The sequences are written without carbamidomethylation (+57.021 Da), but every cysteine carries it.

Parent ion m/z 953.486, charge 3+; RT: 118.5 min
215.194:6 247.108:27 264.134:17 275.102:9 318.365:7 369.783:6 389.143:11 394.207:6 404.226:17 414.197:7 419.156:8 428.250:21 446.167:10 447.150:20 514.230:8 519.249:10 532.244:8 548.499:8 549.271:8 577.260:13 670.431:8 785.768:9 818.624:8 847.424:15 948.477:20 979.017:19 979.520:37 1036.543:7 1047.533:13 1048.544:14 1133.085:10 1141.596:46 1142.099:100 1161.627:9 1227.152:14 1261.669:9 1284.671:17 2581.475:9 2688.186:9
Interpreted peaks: 1142.099: y20²⁺+i, 1141.596: y20²⁺, 979.520: y17²⁺+i, 447.150: b4-NH3, 948.477: y8, 979.017: y17²⁺, 264.134: a2, 404.226: y3, 847.424: y7, 1048.544: y9+i, 577.260: b5, 1047.533: y9, 389.143: b3-H2O, 1133.085: y20-NH3²⁺, 446.167: b4-H2O, 519.249: y4, 275.102: b2-NH3, 549.271: b10-H2O²⁺, 1036.543: y18²⁺
Peptide call: QYN[Deamidated]GIPLDGRPMNIQLVTSQIDTQR
Estimated confidence: outside chance
Neutral mass: 2857.436 Da

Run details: Source organism: Sparus aurata. Recorded for this sample: material: skin mucus; treatment: hypoxia. Proteolysis: trypsin. Spectrometer: Q Exactive.